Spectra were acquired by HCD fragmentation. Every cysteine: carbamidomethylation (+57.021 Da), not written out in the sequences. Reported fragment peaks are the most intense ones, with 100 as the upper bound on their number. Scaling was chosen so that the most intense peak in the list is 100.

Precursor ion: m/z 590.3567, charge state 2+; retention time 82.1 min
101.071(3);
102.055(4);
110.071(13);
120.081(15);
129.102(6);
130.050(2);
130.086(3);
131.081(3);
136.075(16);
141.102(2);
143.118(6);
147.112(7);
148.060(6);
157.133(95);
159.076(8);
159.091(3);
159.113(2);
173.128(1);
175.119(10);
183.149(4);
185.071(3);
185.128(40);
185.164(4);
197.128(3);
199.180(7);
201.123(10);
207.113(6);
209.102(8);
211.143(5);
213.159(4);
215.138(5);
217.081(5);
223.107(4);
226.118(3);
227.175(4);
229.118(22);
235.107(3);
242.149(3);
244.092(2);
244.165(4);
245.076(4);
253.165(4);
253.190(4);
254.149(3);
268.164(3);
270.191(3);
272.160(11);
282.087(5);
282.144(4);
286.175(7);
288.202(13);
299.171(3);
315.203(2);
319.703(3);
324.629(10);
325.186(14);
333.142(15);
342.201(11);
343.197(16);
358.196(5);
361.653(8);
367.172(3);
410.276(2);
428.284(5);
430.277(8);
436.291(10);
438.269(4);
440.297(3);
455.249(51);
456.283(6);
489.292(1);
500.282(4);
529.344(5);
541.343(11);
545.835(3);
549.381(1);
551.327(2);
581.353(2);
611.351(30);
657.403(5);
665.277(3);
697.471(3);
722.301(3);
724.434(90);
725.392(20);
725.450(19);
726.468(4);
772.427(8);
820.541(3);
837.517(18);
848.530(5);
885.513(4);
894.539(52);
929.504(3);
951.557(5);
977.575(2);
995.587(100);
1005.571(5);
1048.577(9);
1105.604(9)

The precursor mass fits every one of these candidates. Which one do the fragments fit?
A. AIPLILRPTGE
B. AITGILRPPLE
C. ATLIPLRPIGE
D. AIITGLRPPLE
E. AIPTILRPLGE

Choose B, AITGILRPPLE. Ion types: b and y; matched: 3 for A, 12 for B, 3 for C, 8 for D and 3 for E.

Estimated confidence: 99%
Fragment ions:
  148.060 y1
  358.196 y3
  455.249 y4
  611.351 y5
  724.434 y6
  837.517 y7
  894.539 y8
  995.587 y9
  185.128 b2
  286.175 b3
  343.197 b4
  456.283 b5
  130.050 y1-H2O
  977.575 y9-H2O
  489.292 y9-H2O²⁺
  545.835 y10-H2O²⁺
  268.164 b3-H2O
  325.186 b4-H2O
  438.269 b5-H2O
  157.133 a2
  315.203 a4
  428.284 a5
  581.353 precursor-H2O²⁺
  131.081 int(TG-CO)
  159.076 int(TG)
  183.149 int(PL-CO)
  197.128 int(IT-H2O)
  199.180 int(IL-CO)
  211.143 int(PL)
  215.138 int(IT)
  227.175 int(IL)
  254.149 int(ITG-H2O)
  270.191 int(LR)
  272.160 int(ITG)
  440.297 int(GILR)
  102.055 immonium E